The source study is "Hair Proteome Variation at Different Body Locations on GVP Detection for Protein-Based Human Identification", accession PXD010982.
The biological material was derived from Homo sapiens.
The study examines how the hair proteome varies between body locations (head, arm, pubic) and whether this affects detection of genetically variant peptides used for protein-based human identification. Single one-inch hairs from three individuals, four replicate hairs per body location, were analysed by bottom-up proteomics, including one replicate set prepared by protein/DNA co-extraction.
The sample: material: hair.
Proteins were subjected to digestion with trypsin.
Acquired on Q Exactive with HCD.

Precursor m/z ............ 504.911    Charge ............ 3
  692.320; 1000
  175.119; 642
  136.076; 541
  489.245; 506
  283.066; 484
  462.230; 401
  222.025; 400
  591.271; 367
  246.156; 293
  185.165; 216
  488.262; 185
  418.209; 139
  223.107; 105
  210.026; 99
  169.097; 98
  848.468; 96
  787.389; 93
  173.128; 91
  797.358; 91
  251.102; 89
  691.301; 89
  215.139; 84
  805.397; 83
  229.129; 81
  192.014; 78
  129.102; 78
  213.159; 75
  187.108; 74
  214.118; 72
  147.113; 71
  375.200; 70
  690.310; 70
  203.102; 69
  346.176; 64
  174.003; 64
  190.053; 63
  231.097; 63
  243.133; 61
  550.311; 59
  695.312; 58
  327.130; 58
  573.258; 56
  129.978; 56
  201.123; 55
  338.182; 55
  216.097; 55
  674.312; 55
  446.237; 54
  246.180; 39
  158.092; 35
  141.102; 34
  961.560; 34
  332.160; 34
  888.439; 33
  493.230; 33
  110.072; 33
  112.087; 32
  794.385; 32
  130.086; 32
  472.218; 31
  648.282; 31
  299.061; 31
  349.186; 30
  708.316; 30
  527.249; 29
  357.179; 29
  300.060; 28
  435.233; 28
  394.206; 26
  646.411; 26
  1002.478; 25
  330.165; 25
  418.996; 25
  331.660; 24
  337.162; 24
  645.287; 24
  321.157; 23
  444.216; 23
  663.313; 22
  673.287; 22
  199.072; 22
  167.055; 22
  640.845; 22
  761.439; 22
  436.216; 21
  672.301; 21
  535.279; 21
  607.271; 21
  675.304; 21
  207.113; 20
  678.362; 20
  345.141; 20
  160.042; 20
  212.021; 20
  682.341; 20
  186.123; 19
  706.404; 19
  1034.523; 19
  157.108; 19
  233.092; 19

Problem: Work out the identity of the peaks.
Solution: 175.119 [y(1)], 246.156 [y(2)], 375.200 [y(3)], 462.230 [y(4)], 591.271 [y(5)], 692.320 [y(6)], 805.397 [y(7)], 251.102 [b(2)], 493.230 [b(4)], 607.271 [b(5)], 708.316 [b(6)], 157.108 [y(1)-H2O], 158.092 [y(1)-NH3], 229.129 [y(2)-NH3], 444.216 [y(4)-H2O], 573.258 [y(5)-H2O], 674.312 [y(6)-H2O], 787.389 [y(7)-H2O], 888.439 [y(8)-H2O], 1002.478 [y(9)-H2O], 233.092 [b(2)-H2O], 346.176 [b(3)-H2O], 690.310 [b(6)-H2O], 223.107 [a(2)], 173.128 [int. SL-CO], 201.123 [int. SL], 203.102 [int. TE-CO], 215.139 [int. TL], 216.097 [int. NT], 231.097 [int. TE], 243.133 [int. LE], 327.130 [int. ENT-H2O], 330.165 [int. SLE], 345.141 [int. ENT], 357.179 [int. LEN], 112.087 [imm R-NH3], 136.076 [imm Y]

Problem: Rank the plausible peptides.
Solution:
* YSLENTLTESEAR [high, 99%]